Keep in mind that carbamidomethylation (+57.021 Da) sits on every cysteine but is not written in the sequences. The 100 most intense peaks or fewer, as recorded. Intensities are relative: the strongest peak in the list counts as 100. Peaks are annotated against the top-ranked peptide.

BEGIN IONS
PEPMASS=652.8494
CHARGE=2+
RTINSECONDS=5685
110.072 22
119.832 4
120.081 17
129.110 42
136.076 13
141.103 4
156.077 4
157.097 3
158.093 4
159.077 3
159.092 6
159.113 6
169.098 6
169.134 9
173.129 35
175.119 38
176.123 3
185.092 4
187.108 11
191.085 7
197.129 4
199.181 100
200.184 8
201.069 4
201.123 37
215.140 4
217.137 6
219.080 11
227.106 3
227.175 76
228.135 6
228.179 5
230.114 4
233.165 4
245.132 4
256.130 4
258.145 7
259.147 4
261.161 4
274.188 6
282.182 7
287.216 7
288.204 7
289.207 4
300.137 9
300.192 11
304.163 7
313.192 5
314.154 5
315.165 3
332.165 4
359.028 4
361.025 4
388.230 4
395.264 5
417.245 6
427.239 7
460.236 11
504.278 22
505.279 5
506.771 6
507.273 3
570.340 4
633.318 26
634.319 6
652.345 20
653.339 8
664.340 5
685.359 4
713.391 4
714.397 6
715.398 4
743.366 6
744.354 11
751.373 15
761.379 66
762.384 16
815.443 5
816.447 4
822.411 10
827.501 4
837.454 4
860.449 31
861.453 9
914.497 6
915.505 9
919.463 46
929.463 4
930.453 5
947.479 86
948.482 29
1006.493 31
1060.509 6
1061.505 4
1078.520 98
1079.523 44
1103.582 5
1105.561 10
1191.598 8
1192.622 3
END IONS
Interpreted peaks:
175.119: y1
304.163: y2
417.245: y3
504.278: y4
633.318: y5
761.379: y6
860.449: y7
947.479: y8
1078.520: y9
1191.598: y10
227.175: b2
158.093: y1-NH3
743.366: y6-H2O
744.354: y6-NH3
929.463: y8-H2O
930.453: y8-NH3
1060.509: y9-H2O
427.239: b4-H2O
199.181: a2
159.113: internal SV-CO
169.098: internal SV-H2O
173.129: internal SL-CO
187.108: internal SV
191.085: internal MS-CO
201.069: internal MS-H2O
201.123: internal SL
217.137: internal LM-CO
219.080: internal MS
228.135: internal VQ
245.132: internal LM
314.154: internal LMS-H2O
315.165: internal SVQ
332.165: internal LMS
176.123: y1 iso1
200.184: a2 iso1
228.179: b2 iso1
505.279: y4 iso1
634.319: y5 iso1
762.384: y6 iso1
861.453: y7 iso1
948.482: y8 iso1
1061.505: y9-H2O iso1
1079.523: y9 iso1
Candidate: LLMSVQESLER (prob. 99%)
Formula: C55H97N15O19S | Calculated monoisotopic mass: 1303.6806 Da | Intensity explained: 65% | Backbone bonds with an ion: 10 of 10 | Neutral mass: 1303.684 Da | Specificity: one end was not made by the enzyme

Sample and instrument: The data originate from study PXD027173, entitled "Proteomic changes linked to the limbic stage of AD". The sample analysed here came from Homo sapiens. Experimental condition: material: brain tissue, entorhinal cortex; clinical group: Alzheimer's disease (Braak stage III-IV); extract: NAS-d3 chemical acetylation, unenriched peptides (global proteome and acetylome). Proteolysis: trypsin. Spectra were recorded on Q Exactive HF using HCD fragmentation.